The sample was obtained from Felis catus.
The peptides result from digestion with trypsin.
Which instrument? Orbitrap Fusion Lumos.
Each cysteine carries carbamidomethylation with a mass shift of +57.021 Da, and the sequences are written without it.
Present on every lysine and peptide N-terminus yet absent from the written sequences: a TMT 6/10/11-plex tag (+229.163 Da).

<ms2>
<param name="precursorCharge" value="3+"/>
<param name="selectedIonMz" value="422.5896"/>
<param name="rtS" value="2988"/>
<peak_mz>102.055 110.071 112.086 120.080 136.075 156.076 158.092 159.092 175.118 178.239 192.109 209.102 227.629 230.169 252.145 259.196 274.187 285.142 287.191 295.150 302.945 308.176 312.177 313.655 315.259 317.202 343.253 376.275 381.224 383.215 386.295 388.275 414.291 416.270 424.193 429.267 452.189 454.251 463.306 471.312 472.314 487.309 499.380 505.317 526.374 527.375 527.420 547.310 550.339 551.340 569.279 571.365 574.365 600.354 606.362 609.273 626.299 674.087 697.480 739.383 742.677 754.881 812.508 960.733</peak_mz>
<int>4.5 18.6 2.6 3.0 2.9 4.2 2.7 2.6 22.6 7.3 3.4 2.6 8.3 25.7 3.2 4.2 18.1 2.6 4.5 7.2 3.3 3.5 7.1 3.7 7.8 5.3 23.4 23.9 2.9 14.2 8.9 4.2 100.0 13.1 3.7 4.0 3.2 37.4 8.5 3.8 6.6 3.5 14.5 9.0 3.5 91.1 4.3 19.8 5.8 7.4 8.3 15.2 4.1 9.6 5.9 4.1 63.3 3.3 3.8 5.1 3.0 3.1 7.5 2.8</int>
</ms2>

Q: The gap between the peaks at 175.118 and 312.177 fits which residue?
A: Measured gap 137.059 versus residue mass 137.059: a match to histidine (H).

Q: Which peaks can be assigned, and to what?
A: 110.071 H immonium | 112.086 R-NH3 immonium | 158.092 y1-NH3 | 175.118 y1 | 192.109 y3++ | 209.102 internal AH | 227.629 y4++ | 230.169 tag ion | 285.142 y5++ | 295.150 y2-NH3 | 312.177 y2 | 313.655 y6++ | 315.259 a1 | 343.253 b1 | 383.215 y3 | 386.295 a2 | 414.291 b2 | 454.251 y4 | 499.380 a3 | 527.375 b3 | 569.279 y5 | 609.273 y6-NH3 | 626.299 y6 | 697.480 b5 | 739.383 y7 | 812.508 b6

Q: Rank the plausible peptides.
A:
1) LALIGDAAHR	99%